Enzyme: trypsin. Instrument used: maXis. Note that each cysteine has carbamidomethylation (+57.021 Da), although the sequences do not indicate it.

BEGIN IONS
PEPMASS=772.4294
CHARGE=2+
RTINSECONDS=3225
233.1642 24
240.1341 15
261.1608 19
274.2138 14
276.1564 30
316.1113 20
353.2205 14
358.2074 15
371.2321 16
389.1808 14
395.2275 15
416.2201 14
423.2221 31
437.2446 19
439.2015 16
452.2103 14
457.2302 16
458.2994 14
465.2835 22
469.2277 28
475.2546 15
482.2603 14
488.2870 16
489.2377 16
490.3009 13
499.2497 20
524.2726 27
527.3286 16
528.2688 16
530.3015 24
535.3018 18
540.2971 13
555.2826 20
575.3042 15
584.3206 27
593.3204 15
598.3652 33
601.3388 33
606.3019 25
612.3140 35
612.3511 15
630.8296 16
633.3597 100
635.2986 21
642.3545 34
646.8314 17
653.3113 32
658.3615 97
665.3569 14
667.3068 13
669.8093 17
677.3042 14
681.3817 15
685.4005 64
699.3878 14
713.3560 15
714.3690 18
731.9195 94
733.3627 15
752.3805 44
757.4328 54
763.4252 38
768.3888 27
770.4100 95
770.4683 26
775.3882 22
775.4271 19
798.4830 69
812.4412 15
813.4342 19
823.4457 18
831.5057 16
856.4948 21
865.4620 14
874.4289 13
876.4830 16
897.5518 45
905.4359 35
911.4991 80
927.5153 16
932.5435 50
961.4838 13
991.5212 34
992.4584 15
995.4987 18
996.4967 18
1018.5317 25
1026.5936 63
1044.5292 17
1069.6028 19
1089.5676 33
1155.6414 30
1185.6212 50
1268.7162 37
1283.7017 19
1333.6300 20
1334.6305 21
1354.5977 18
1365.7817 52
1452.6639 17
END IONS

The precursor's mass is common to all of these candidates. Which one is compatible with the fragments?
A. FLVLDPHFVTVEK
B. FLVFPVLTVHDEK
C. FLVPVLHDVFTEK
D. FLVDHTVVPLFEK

D: FLVDHTVVPLFEK.

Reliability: 0.99
Assigned peaks: a2 (233.1642), b2 (261.1608), y2 (276.1564), y6-17^2+ (358.2074), y3 (423.2221), b4 (475.2546), y9^2+ (535.3018), a5 (584.3206), b5 (612.3140), y5 (633.3597), y11^2+ (642.3545), b12^2+ (699.3878), b6 (713.3560), precursor-18^2+ (763.4252), b7 (812.4412), y7 (831.5057), b8 (911.4991), y8 (932.5435), y9 (1069.6028), b11 (1268.7162), y11 (1283.7017)